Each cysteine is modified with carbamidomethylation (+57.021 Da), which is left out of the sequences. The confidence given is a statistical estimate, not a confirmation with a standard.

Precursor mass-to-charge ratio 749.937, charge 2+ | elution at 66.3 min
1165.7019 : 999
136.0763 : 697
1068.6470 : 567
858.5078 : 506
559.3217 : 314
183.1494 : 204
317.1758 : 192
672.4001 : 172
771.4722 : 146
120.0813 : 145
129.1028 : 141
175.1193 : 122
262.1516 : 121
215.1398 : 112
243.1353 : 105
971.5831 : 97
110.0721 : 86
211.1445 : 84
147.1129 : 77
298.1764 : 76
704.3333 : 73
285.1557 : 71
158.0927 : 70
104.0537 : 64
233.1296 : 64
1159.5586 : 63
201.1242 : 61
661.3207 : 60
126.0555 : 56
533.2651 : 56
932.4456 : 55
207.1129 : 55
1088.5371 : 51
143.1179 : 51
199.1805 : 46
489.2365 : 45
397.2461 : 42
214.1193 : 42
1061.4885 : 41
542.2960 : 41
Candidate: GIYPPISVLPSLSR - 99%
Calculated monoisotopic mass: 1497.8555 Da | Explained intensity: 72% | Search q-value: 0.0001 | Observed mass: 1497.859 Da | Order not shown by the fragments: G1-Y3, P10-L12
Peaks accounted for: 1165.7019 [y11], 136.0763 [immonium Y], 1068.6470 [y10], 858.5078 [y8], 559.3217 [y5], 183.1494 [int PI-CO], 672.4001 [y6], 771.4722 [y7], 175.1193 [y1], 262.1516 [y2], 971.5831 [y9], 211.1445 [int PI], 298.1764 [int PIS], 158.0927 [y1-NH3], 201.1242 [int IS], 143.1179 [a2], 397.2461 [int PISV], 542.2960 [y5-NH3]

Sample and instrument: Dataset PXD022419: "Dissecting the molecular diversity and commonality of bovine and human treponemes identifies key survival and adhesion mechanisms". The sample: material: cell pellet. Proteins were proteolysed with trypsin. Note that the instrument was Q Exactive.